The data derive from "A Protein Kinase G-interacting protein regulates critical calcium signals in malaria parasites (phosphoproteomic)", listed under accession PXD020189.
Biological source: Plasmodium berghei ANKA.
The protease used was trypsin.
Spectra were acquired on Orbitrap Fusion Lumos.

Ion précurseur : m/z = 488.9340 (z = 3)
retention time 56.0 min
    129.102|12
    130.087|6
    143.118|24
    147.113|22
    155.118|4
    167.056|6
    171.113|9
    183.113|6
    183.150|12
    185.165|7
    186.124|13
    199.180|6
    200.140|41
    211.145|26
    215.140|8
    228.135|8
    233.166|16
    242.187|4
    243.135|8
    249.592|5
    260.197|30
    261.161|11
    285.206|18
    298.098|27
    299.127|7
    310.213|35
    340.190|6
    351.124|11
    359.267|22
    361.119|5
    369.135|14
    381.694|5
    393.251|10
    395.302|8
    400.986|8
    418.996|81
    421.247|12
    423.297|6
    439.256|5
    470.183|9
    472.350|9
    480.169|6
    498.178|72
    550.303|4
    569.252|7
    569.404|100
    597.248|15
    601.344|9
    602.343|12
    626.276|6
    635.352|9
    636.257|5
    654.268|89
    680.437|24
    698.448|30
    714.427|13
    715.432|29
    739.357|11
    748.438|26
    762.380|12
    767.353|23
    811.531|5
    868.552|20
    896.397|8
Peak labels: 147.113: y1, 260.197: y2, 359.267: y3, 472.350: y4, 569.404: y5, 285.206: y5++, 698.448: y6, 811.531: y7, 868.552: y8, 298.098: b2, 369.135: b3, 498.178: b4, 249.592: b4++, 597.248: b5, 299.127: b5++, 654.268: b6, 767.353: b7, 896.397: b8, 129.102: y1-H2O, 130.087: y1-NH3, 242.187: y2-H2O, 680.437: y6-H2O, 351.124: b3-H2O, 480.169: b4-H2O, 636.257: b6-H2O, 470.183: a4, 569.252: a5, 626.276: a6, 739.357: a7, 143.118: int GL-CO, 171.113: int GL, 183.150: int PL-CO, 211.145: int PL, 215.140: int LE-CO, 243.135: int LE, 310.213: int PLV, 340.190: int LEP, 361.119: int C(+57.02)AE, 423.297: int PLVL, 439.256: int EPLV
Best candidate: HC(+57.02)AEVGLEPLVLK
How sure: secure
Elemental formula: C65H109N17O19S; Precursor error: -0.3 ppm; Explained intensity: 68%; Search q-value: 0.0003; Protein match: LCCL domain-containing protein (PBANKA_1300700, A0A509API0); Species: Plasmodium berghei; Measured neutral mass: 1463.780 Da; Residues whose order the peaks leave open: H1-C2